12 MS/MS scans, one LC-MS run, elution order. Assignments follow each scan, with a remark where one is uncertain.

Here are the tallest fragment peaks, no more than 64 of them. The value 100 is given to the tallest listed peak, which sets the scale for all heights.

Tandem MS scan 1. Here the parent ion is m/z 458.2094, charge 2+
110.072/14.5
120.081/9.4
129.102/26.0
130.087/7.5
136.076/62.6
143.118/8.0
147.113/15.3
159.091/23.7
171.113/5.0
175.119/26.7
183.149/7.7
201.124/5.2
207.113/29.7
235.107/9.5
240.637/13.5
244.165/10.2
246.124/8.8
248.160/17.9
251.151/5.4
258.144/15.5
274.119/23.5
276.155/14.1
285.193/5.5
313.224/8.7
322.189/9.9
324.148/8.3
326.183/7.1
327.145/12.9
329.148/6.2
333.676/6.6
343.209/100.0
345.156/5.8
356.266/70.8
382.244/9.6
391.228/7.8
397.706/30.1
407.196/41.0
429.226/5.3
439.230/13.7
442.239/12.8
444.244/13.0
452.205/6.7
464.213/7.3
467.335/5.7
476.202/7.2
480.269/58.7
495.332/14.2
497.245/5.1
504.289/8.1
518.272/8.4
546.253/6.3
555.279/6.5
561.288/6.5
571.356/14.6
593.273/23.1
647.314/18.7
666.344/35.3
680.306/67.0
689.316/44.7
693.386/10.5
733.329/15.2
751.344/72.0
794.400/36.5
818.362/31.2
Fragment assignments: 129.102 (y1-H2O), 130.087 (y1-NH3), 136.076 (immonium Y), 147.113 (y1), 159.091 (immonium W), 207.113 (a2), 235.107 (b2), 258.144 (y2-H2O), 276.155 (y2), 327.145 (internal ASW-H2O), 345.156 (internal ASW), 407.196 (y3), 593.273 (y4), 680.306 (y5), 733.329 (y6-H2O), 751.344 (y6)
Possible peptides:
- YASWMEK with an M+1 precursor: 0.99
Modifications: none; Calculated monoisotopic mass: 913.4004 Da; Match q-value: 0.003; Precursor neutral mass: 914.404 Da (M+1 peak)

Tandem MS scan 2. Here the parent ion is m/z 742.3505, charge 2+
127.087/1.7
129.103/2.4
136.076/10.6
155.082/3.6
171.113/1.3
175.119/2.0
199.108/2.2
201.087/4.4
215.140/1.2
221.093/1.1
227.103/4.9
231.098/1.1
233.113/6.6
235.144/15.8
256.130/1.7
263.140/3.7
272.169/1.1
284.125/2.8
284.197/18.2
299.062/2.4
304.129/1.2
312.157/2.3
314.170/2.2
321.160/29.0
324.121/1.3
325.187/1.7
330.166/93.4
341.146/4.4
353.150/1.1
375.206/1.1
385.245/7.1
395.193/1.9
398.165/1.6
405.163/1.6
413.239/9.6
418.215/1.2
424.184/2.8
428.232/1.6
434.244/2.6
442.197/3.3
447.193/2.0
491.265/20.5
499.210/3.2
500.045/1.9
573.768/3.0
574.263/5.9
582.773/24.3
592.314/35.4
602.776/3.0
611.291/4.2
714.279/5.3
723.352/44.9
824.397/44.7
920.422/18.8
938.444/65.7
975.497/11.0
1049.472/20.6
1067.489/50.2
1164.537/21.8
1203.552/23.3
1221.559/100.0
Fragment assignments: 127.087 (internal GP-CO), 129.103 (y1-H2O), 136.076 (immonium Y), 155.082 (internal GP), 171.113 (internal GI), 199.108 (internal PE-CO), 221.093 (internal YG), 227.103 (internal PE), 235.144 (a2), 263.140 (b2), 284.125 (internal GPE), 304.129 (y2-NH3), 321.160 (y2), 341.146 (internal PEN), 398.165 (internal GPEN), 434.244 (y3), 442.197 (internal PENT), 491.265 (y4), 573.768 (y10-H2O 2+), 574.263 (y10-NH3 2+), 582.773 (y10 2+), 592.314 (y5), 602.776 (y11-NH3 2+), 611.291 (y11 2+), 723.352 (y6), 824.397 (y7), 938.444 (y8), 1049.472 (y9-H2O), 1067.489 (y9), 1164.537 (y10), 1203.552 (y11-H2O), 1221.559 (y11)
Possible peptides:
- VYGPENTMTGIC(+71.04)K: 0.75
Precursor neutral mass: 1482.686 Da

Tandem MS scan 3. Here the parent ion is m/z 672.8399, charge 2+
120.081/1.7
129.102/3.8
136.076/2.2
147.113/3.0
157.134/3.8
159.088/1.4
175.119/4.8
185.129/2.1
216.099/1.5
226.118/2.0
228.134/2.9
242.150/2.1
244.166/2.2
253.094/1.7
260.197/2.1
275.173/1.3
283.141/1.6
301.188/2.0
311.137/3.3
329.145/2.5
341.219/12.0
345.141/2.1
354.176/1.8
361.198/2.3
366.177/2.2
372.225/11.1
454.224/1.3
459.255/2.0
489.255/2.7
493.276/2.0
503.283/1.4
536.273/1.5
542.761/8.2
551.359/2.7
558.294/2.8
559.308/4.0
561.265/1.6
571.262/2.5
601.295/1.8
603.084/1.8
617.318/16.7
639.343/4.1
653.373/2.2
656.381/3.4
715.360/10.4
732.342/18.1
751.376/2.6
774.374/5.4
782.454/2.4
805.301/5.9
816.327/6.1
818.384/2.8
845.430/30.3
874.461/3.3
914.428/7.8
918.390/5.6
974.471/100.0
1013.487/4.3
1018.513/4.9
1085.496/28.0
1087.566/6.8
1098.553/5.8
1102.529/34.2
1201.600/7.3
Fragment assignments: 175.119 (y1), 228.134 (internal VQ), 242.150 (b3), 361.198 (y2), 489.255 (y3), 542.761 (y8-H2O 2+), 617.318 (y4), 732.342 (y5), 845.430 (y6), 974.471 (y7), 1085.496 (y8-NH3), 1102.529 (y8), 1201.600 (y9)
Possible peptides:
- AAVQELDQQWR with an M+1 precursor: 0.99
Modifications: none; Calculated monoisotopic mass: 1342.6630 Da; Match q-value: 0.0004; Precursor neutral mass: 1343.665 Da (M+1 peak)

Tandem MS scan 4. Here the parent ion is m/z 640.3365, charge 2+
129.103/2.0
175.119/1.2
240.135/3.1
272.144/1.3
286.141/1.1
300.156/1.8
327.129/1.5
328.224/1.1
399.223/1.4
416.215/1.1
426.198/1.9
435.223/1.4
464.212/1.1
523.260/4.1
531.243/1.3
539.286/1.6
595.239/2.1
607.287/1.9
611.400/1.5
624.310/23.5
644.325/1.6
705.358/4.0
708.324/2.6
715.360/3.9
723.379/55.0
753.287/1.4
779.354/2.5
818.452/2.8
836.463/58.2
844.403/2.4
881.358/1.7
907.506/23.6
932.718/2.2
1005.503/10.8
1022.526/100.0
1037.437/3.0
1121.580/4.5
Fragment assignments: 175.119 (y1), 240.135 (b3-H2O), 286.141 (internal VN(+0.98)A), 300.156 (internal N(+0.98)AI), 399.223 (internal VN(+0.98)AI), 426.198 (b5-H2O), 435.223 (internal VTSF), 523.260 (y4), 539.286 (b6-H2O), 607.287 (y5-NH3), 624.310 (y5), 723.379 (y6), 818.452 (y7-H2O), 836.463 (y7), 907.506 (y8), 1005.503 (y9-NH3), 1022.526 (y9)
Possible peptides:
- GTVN(+0.98)AIVTSFNR: 0.99
Modifications: deamidation on N4; Calculated monoisotopic mass: 1278.6568 Da; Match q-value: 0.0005; Precursor neutral mass: 1278.658 Da

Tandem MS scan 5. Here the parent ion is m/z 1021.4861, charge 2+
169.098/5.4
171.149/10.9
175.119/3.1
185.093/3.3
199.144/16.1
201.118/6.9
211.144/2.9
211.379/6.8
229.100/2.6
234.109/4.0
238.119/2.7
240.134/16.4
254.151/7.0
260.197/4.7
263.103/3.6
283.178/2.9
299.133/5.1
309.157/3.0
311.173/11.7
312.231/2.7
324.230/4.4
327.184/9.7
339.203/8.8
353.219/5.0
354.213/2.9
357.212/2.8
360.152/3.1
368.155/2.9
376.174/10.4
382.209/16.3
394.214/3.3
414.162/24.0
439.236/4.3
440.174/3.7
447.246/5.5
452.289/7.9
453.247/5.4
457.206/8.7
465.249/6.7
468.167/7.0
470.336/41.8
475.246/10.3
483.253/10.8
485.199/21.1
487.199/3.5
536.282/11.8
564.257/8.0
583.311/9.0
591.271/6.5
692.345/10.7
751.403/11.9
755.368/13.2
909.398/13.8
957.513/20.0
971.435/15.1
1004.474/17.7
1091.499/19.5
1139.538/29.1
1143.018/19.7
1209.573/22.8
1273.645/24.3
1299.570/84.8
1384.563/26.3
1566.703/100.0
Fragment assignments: 175.119 (y1), 254.151 (internal VGP), 263.103 (b2), 751.403 (y6), 755.368 (y13 2+), 1139.538 (y10), 1299.570 (y11), 1566.703 (b14)
Possible peptides:
- FDIVGPIC(+57.02)ESGDYLGKDR with an M+1 precursor: 0.50
Precursor neutral mass: 2040.958 Da (M+1 peak)

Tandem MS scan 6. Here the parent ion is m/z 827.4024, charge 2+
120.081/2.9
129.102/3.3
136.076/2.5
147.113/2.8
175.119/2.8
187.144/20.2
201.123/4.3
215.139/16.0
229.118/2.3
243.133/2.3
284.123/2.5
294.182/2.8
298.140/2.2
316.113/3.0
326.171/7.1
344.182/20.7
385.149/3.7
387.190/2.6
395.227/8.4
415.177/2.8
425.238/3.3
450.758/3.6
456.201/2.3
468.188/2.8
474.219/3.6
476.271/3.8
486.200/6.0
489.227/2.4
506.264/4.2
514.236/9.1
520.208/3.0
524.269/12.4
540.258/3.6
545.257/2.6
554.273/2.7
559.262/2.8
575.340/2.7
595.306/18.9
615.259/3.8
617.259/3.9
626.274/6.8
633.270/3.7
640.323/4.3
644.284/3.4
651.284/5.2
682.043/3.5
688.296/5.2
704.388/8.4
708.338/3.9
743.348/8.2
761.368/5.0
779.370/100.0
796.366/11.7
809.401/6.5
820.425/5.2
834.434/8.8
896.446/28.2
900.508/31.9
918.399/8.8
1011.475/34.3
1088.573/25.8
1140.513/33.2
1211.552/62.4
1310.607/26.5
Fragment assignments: 120.081 (immonium F), 129.102 (y1-H2O), 147.113 (y1), 187.144 (a2), 201.123 (internal EV-CO), 215.139 (b2), 229.118 (internal EV), 243.133 (internal LE), 294.182 (y2), 316.113 (internal AED), 326.171 (b3-H2O), 344.182 (b3), 395.227 (y3), 415.177 (internal VAED), 425.238 (b4-H2O), 506.264 (y4-H2O), 524.269 (y4), 595.306 (y5), 779.370 (y6-H2O), 896.446 (y7), 1011.475 (y8), 1140.513 (y9), 1211.552 (y10), 1310.607 (y11)
Possible peptides:
- TLEVAEDVW(+15.99)AETFK: 0.75
Precursor neutral mass: 1652.790 Da

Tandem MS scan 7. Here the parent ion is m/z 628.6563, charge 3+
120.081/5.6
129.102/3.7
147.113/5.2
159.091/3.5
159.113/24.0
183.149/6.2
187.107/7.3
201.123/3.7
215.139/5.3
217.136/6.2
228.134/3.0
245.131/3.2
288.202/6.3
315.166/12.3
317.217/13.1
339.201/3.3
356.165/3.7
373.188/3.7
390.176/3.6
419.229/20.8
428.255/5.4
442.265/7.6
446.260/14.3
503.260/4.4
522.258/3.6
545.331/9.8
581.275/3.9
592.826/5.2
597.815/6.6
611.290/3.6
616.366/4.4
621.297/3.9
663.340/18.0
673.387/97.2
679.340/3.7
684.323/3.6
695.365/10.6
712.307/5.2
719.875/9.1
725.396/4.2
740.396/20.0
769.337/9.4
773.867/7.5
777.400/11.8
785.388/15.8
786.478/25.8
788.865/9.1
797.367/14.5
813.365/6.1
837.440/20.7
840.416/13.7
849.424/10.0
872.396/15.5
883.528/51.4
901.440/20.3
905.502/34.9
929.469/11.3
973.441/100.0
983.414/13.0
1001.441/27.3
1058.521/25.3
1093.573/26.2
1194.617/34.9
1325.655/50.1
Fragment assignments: none made
Possible peptides: unidentified
Precursor neutral mass: 1882.947 Da

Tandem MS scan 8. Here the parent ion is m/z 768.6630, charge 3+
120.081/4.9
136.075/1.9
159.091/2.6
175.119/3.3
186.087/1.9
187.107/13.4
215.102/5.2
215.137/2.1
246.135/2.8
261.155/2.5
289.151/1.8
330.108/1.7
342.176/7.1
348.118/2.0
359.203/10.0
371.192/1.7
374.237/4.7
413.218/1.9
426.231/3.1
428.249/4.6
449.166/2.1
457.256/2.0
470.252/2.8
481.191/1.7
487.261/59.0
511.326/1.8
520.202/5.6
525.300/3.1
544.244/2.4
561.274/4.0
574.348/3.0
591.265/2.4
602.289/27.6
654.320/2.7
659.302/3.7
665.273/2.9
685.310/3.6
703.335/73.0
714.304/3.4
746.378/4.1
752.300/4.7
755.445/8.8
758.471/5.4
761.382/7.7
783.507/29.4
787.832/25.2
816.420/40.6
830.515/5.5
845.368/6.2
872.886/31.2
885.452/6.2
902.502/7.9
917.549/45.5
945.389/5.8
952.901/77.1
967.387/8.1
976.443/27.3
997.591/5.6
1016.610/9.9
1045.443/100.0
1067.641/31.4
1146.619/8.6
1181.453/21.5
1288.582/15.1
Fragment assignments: 120.081 (immonium F), 159.091 (immonium W), 175.119 (y1), 186.087 (internal GQ), 187.107 (a2), 215.102 (b2), 215.137 (internal LT), 342.176 (y3-NH3), 359.203 (y3), 413.218 (y4-NH3), 487.261 (y5), 602.289 (y6), 703.335 (y7), 787.832 (y13 2+), 816.420 (y8), 872.886 (y15 2+), 952.901 (y16 2+), 976.443 (y9), 1045.443 (y18 2+), 1181.453 (b10)
Possible peptides:
- DVGQC(+57.02)GLWENFC(+57.02)LTDGAPSR, carrying a sodium ion in place of a proton (+21.982 Da) at an undetermined site: 0.90
Precursor neutral mass: 2302.967 Da

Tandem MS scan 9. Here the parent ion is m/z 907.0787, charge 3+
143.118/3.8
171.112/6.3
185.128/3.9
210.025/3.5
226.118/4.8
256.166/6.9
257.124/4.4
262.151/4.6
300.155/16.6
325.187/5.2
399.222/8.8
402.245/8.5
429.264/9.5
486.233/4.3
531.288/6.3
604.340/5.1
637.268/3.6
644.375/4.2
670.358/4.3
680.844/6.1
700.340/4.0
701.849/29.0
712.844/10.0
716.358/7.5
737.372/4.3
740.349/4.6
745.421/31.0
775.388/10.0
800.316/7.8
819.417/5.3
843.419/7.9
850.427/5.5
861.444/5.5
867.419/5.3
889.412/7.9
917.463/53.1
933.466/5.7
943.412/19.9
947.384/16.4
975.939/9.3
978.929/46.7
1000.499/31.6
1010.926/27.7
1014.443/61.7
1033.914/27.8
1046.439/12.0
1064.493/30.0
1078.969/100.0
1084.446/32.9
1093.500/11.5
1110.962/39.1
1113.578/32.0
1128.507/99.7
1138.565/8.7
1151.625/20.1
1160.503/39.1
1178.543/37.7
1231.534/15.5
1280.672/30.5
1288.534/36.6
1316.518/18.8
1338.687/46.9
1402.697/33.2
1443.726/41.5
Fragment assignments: 185.128 (b2), 256.166 (b3), 262.151 (y2), 637.268 (y5), 800.316 (y6), 947.384 (y7), 1033.914 (y16 2+), 1084.446 (y8), 1231.534 (y9)
Possible peptides:
- AIAAPLNPSYTEEEFHFYMEDSR with an M+2 precursor: 0.85
Modifications: none; Calculated monoisotopic mass: 2716.2115 Da; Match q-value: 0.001; Precursor neutral mass: 2718.214 Da (M+2 peak)

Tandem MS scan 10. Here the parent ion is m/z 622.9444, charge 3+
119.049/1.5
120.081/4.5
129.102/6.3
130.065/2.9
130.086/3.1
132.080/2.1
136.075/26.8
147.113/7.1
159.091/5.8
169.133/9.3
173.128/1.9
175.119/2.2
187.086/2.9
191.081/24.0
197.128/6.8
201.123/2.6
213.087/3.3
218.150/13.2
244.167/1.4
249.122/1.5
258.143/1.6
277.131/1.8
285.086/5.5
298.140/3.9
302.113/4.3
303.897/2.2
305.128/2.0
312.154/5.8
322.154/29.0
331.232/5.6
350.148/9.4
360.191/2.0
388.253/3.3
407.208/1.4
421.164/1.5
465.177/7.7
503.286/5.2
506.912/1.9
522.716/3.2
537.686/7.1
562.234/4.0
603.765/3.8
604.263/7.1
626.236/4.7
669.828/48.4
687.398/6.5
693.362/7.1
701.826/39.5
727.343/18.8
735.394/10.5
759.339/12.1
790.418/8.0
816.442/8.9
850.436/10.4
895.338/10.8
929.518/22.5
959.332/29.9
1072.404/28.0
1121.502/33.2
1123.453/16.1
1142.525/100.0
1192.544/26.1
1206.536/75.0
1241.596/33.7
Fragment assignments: 129.102 (y1-H2O), 130.086 (y1-NH3), 136.075 (immonium Y), 147.113 (y1), 159.091 (immonium W), 201.123 (y2-NH3), 218.150 (y2), 312.154 (internal DPV), 322.154 (a2), 331.232 (y3), 350.148 (b2), 360.191 (internal PVY), 465.177 (b3), 562.234 (b4), 603.765 (y10 2+), 669.828 (y12-CH4SO 2+), 701.826 (y12 2+), 727.343 (y13-CH4SO 2+), 759.339 (y13 2+), 1072.404 (b8-H2O), 1142.525 (y10-CH4SO), 1206.536 (y10), 1241.596 (y11-CH4SO)
Possible peptides:
- YWDPVYEDAM(+15.99)DLIAK with a sodium ion in place of a proton (+21.982 Da); the site is not settled: 0.90
Precursor neutral mass: 1865.811 Da

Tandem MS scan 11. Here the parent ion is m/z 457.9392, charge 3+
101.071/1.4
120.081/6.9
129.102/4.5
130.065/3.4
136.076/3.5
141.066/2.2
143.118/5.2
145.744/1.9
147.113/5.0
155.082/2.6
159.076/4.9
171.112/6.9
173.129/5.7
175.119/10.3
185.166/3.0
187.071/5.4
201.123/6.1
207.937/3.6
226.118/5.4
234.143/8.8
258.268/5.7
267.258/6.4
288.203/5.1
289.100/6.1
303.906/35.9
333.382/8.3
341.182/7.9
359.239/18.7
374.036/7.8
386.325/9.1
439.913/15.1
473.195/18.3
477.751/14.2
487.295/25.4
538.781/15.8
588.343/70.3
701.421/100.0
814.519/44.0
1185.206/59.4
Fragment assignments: 101.071 (immonium Q), 143.118 (internal AV-CO), 159.076 (a2), 171.112 (internal AV), 173.129 (internal SL-CO), 175.119 (y1), 187.071 (b2), 201.123 (internal SL), 288.203 (y2), 359.239 (y3), 487.295 (y4), 588.343 (y5), 701.421 (y6), 814.519 (y7)
Possible peptides:
- ADSLAVLLTQAIR with an M+1 precursor: 0.99
Modifications: none; Calculated monoisotopic mass: 1369.7929 Da; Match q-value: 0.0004; Precursor neutral mass: 1370.796 Da (M+1 peak)

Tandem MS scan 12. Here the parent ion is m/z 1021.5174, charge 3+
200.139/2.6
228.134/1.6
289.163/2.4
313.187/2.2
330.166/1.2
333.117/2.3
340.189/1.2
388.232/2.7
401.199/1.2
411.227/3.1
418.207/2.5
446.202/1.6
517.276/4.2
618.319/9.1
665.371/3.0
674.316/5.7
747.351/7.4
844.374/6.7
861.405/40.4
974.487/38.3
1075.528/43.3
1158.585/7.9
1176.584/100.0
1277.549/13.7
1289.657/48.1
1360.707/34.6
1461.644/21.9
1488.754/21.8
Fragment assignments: 200.139 (internal LN-CO), 228.134 (internal LN), 289.163 (y3), 313.187 (internal AIQ), 330.166 (internal TEV), 333.117 (b3), 388.232 (y4), 418.207 (a4), 446.202 (b4), 517.276 (y5), 618.319 (y6), 674.316 (b6), 747.351 (y7), 844.374 (y8-NH3), 861.405 (y8), 974.487 (y9), 1075.528 (y10), 1158.585 (y11-H2O), 1176.584 (y11), 1277.549 (b11), 1289.657 (y12), 1360.707 (y13), 1488.754 (y14)
Possible peptides:
- GW(+31.99)GLVEFETPELAIQAITTLNETEVGGR: 0.85
Modifications: dioxidation on W2; Calculated monoisotopic mass: 3061.5244 Da; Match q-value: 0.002; Precursor neutral mass: 3061.530 Da

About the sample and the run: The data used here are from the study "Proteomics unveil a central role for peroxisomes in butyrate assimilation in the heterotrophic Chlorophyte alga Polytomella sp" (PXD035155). Species of origin: Polytomella sp. SAG 198.80. Experimental condition: strain: SAG 198.80; material: cells; medium: HBP medium with butyrate (1 gC/L); time: exponential growth phase. Digested with trypsin. MS instrument: Q Exactive HF.